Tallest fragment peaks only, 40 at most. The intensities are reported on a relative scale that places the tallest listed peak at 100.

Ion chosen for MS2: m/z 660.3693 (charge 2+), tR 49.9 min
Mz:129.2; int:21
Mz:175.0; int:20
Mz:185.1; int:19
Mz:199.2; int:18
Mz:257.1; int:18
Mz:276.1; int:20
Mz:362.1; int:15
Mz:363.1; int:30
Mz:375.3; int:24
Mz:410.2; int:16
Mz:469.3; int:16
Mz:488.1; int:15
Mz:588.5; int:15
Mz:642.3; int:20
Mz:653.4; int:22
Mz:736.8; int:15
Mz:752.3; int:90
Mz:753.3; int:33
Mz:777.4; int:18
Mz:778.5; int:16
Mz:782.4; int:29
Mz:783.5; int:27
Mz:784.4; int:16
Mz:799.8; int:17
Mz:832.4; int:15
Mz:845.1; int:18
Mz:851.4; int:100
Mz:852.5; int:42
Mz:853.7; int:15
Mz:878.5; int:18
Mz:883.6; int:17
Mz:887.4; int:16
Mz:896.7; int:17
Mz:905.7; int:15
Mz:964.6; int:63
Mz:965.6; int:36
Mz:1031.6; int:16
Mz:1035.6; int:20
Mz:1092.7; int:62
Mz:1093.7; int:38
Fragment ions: 129.2 (b2); 175.0 (y1); 257.1 (a4); 375.3 (y3); 469.3 (b6); 653.4 (y5); 752.3 (y6); 753.3 (y6 13C); 851.4 (y7); 852.5 (y7 13C); 964.6 (y8); 965.6 (y8 13C); 1035.6 (y9); 1092.7 (y10); 1093.7 (y10 13C)
Likeliest peptide: GAVGALVVYDISR, probability 0.99
Formula: C59H98N16O18; Theoretical neutral mass: 1318.7245 Da; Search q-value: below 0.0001; Neutral mass: 1318.724 Da

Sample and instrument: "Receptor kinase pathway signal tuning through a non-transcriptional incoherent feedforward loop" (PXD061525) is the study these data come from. organism=Arabidopsis thaliana. The sample: treatment: CLE45 peptide; material: roots; dose: 20 nM; time: 3 h treatment; extract: anti-GFP immunoprecipitate, gel lane 15-250 kDa. Protein cleavage by trypsin. Acquired on Orbitrap Fusion. Expect fragment mass errors of up to 0.5 m/z.